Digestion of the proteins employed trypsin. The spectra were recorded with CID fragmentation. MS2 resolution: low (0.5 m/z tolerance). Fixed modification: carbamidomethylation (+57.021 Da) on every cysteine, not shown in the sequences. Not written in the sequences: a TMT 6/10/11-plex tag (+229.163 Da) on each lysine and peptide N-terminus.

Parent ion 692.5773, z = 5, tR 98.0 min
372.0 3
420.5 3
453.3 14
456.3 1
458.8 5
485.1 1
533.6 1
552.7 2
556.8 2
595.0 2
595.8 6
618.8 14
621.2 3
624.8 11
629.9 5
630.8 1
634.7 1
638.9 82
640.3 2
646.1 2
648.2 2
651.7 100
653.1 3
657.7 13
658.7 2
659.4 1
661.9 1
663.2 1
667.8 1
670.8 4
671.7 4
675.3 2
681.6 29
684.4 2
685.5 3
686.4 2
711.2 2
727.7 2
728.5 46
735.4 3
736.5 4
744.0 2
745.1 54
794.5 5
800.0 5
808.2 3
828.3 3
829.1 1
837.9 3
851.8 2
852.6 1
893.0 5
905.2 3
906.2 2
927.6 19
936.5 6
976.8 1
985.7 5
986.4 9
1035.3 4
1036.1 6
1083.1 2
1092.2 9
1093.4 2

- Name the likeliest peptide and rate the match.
  1) ETVKPVEVEEGESVVLPCNPPPSAAPLR: 99%

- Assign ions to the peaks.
  453.3 -> y9²⁺, 638.9 -> y12²⁺, 745.1 -> y14²⁺, 794.5 -> y15²⁺, 800.0 -> b10²⁺, 837.9 -> y16²⁺, 927.6 -> b13-H2O²⁺, 986.4 -> b14²⁺ or y19-H2O²⁺, 1092.2 -> b16²⁺

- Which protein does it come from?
  Neural cell adhesion molecule L1 (L1, Q9QYQ7), residues 140 to 167 (not unique: other genes encoding it, 1).

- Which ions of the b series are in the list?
  b10 and b16.

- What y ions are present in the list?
  y9, y12, y14, y15 and y16.

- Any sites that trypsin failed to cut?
  No site was missed.